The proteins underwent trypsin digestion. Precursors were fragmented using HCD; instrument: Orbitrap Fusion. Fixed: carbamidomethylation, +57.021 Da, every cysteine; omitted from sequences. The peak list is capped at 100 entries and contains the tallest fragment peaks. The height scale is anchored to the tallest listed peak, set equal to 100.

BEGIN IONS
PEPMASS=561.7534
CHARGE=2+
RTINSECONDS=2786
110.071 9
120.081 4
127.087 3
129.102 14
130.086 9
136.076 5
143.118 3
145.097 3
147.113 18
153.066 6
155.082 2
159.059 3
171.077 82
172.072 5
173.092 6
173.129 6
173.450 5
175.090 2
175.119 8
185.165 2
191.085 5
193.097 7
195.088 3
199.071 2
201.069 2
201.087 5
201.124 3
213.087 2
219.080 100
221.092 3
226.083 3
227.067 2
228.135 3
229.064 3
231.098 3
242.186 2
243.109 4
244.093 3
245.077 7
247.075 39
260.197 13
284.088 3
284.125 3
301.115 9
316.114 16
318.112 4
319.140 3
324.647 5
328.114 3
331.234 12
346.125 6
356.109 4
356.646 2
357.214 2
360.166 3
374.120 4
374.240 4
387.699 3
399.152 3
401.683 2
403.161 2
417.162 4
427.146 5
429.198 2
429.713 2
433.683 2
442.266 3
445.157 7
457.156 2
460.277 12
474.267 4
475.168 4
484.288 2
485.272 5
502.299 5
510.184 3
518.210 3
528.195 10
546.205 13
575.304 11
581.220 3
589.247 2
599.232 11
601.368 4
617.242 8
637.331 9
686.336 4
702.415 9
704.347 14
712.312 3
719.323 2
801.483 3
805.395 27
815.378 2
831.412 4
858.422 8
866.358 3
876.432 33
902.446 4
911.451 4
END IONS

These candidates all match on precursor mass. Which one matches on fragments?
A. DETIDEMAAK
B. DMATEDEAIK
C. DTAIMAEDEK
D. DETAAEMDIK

Option B: DMATEDEAIK.

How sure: 0.99
Interpreted peaks: 129.102: y1-H2O | 130.086: y1-NH3 | 145.097: internal AT-CO | 147.113: y1 | 155.082: internal AT-H2O | 173.092: internal AT | 201.087: internal EA | 213.087: internal TE-H2O | 219.080: a2 | 227.067: internal ED-H2O | 229.064: b2-H2O | 231.098: internal TE | 242.186: y2-H2O | 245.077: internal ED | 247.075: b2 | 260.197: y2 | 316.114: internal DEA | 318.112: b3 | 328.114: internal TED-H2O | 331.234: y3 | 346.125: internal TED | 356.109: internal EDE-H2O | 374.120: internal EDE | 417.162: internal ATED | 429.198: internal DEAI | 429.713: y8-H2O(2+) | 442.266: y4-H2O | 445.157: internal EDEA | 460.277: y4 | 475.168: internal TEDE | 575.304: y5 | 686.336: y6-H2O | 704.347: y6 | 805.395: y7 | 858.422: y8-H2O | 876.432: y8
Probable second peptide in the scan: M(ox)AGQHGNATVTVQNLK/3 at m/z 562.29, with 374.240: y3 | 502.299: y4 | 601.368: y5 | 702.415: y6 | 801.483: y7